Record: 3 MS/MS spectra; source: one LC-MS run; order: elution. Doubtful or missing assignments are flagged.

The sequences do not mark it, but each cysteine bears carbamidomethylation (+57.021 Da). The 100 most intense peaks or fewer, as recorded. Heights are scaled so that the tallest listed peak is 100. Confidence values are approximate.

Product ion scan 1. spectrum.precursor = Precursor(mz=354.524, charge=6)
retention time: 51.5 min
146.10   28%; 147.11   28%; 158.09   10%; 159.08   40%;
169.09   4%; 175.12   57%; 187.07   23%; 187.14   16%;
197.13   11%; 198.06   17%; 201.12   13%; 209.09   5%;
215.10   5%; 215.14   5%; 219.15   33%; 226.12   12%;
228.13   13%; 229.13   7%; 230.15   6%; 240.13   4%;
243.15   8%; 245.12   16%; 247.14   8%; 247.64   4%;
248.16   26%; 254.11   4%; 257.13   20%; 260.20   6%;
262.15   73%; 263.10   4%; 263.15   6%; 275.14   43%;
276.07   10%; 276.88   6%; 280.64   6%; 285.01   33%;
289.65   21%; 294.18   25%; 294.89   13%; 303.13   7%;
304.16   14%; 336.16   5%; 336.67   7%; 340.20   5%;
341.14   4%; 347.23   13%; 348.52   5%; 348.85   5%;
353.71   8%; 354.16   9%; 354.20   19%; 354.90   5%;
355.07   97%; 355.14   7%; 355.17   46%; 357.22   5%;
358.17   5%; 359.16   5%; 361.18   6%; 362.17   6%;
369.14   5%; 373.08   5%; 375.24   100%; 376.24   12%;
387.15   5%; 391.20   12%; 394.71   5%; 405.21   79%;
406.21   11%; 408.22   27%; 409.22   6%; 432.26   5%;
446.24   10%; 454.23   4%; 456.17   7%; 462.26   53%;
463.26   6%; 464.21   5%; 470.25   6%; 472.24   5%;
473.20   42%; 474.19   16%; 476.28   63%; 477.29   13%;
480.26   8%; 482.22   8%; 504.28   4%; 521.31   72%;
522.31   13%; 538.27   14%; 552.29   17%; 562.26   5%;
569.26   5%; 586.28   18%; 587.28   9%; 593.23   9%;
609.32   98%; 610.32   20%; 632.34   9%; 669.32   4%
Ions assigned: -
Top hit: unidentified

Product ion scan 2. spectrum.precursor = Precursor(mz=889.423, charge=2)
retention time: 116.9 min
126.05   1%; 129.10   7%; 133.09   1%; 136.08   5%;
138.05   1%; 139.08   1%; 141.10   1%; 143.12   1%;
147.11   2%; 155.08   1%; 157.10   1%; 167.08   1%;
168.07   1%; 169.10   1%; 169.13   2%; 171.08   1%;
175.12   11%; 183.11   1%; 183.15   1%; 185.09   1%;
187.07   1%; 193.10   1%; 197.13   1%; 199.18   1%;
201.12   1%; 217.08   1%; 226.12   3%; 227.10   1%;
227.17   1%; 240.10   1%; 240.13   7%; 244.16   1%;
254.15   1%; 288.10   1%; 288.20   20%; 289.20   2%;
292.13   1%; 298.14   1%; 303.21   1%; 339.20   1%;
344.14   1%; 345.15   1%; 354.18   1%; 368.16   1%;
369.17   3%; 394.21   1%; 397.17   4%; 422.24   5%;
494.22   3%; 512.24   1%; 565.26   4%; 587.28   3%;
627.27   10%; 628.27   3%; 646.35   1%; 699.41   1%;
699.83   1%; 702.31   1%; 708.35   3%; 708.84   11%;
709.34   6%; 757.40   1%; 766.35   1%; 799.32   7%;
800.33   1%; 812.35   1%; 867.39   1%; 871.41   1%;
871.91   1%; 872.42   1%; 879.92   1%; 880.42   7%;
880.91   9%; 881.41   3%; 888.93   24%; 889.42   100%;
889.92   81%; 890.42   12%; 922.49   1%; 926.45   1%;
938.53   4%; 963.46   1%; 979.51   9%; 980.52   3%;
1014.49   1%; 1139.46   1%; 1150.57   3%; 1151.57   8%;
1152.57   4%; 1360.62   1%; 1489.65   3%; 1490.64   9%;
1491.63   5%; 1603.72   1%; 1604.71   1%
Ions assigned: -
Top hit: none found

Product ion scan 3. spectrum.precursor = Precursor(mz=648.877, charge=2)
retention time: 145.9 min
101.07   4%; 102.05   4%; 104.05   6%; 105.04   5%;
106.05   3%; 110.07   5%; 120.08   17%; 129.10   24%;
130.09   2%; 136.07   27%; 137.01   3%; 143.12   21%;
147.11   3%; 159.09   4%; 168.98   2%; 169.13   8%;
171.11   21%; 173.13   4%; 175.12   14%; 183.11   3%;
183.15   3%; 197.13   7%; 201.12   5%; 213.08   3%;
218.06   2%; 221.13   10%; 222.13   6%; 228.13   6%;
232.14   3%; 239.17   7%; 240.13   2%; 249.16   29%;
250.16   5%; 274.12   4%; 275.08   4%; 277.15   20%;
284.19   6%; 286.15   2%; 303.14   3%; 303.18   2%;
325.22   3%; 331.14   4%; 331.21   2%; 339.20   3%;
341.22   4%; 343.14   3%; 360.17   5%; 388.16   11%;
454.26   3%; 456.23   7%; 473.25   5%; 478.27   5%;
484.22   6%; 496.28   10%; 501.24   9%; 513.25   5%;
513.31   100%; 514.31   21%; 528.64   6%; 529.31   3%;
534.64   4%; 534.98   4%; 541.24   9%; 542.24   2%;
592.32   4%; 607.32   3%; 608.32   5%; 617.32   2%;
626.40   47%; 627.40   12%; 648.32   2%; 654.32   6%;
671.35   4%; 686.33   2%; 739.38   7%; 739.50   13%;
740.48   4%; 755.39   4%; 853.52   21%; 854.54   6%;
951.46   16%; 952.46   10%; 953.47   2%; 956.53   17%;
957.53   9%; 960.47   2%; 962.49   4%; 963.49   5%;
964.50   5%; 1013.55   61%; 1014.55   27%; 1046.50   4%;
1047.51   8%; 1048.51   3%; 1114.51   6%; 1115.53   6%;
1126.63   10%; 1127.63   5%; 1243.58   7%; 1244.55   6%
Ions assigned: -
Top hit: none found

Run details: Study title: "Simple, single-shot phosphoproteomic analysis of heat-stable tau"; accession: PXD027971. Organisms in this study: Macaca mulatta and Rattus norvegicus. The study develops an antibody-free, single-shot LC-MS/MS method to profile phosphorylation across the whole heat-stable tau protein, first in young versus aged rat frontal cortex and then in rhesus macaque prefrontal cortex. Macaques of different ages, young (<18 years) and aged (>18 years), including an aged animal with known low tau phosphorylation, were analysed. Each sample was run as total lysate and after TiO2 phosphopeptide enrichment, using either DTT or TCEP reduction. Sample details: material: dorsolateral prefrontal cortex; time: 19.5 years of age; age group: aged, low tau phosphorylation; extract: heat-stable fraction, total lysate (unenriched). Proteins were digested with trypsin. Mass spectrometer used: Q Exactive.